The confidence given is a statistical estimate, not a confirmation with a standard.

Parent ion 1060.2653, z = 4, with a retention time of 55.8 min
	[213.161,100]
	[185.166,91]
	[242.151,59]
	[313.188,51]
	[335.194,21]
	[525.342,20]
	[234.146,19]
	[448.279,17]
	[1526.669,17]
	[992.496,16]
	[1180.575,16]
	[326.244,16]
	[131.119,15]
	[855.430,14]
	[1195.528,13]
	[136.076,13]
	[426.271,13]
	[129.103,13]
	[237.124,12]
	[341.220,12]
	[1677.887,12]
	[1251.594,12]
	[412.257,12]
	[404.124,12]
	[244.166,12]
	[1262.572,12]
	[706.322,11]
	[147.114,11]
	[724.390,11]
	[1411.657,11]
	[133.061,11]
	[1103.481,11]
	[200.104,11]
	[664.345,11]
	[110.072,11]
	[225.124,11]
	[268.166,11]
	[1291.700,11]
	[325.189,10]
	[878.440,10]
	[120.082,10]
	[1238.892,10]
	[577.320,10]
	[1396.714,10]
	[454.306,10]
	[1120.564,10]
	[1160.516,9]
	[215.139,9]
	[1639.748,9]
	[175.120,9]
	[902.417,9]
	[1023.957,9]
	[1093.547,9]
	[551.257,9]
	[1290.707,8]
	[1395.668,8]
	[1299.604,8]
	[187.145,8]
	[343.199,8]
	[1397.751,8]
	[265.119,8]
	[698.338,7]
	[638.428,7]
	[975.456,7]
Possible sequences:
- LVLQALQLDEAHNQFQALC(cam)NEYLDC(cam)ASTHMFELTSK: 0.99
Modified residues: carbamidomethylation on C19 and carbamidomethylation on C25
Calculated monoisotopic mass: 4236.9919 Da
Precursor error: +9.5 ppm
Neutral mass: 4237.032 Da
Order not shown by the fragments: L1-V2, Q7-Q16, A17-L18, C19-Y22
Matched peaks:
	[213.161,100] <b2>
	[185.166,91] <a2>
	[242.151,59] <int. LQ>
	[313.188,51] <int. LQA>
	[335.194,21] <y3>
	[525.342,20] <b5>
	[234.146,19] <y2>
	[448.279,17] <y4>
	[1526.669,17] <y13>
	[992.496,16] <y8>
	[1180.575,16] <y10>
	[326.244,16] <b3>
	[131.119,15] <none>
	[855.430,14] <y7>
	[1195.528,13] <y20^2>
	[136.076,13] <imm Y>
	[426.271,13] <int. LQAL>
	[129.103,13] <y1-18>
	[237.124,12] <none>
	[341.220,12] <int. VLQ>
	[1677.887,12] <none>
	[1251.594,12] <y11>
	[412.257,12] <int. VLQA>
	[404.124,12] <int. C(cam)NE>
	[244.166,12] <none>
	[1262.572,12] <none>
	[706.322,11] <y12^2>
	[147.114,11] <y1>
	[724.390,11] <y6>
	[1411.657,11] <y12>
	[133.061,11] <none>
	[1103.481,11] <y18^2>
	[200.104,11] <int. QA>
	[664.345,11] <none>
	[110.072,11] <imm H>
	[225.124,11] <none>
	[268.166,11] <none>
	[1291.700,11] <none>
	[325.189,10] <none>
	[878.440,10] <none>
	[120.082,10] <imm F>
	[1238.892,10] <none>
	[577.320,10] <y5>
	[1396.714,10] <none>
	[454.306,10] <b4>
	[1120.564,10] <none>
	[1160.516,9] <none>
	[215.139,9] <int. LT>
	[1639.748,9] <y14>
	[175.120,9] <none>
	[902.417,9] <none>
	[1023.957,9] <none>
	[1093.547,9] <y9>
	[551.257,9] <none>
	[1290.707,8] <none>
	[1395.668,8] <none>
	[1299.604,8] <none>
	[187.145,8] <int. LT-28>
	[343.199,8] <none>
	[1397.751,8] <none>
	[265.119,8] <none>
	[698.338,7] <none>
	[638.428,7] <b6>
	[975.456,7] <y8-17>

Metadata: The digestion used trypsin. The instrument was Q Exactive HF-X, and the fragmentation method was HCD.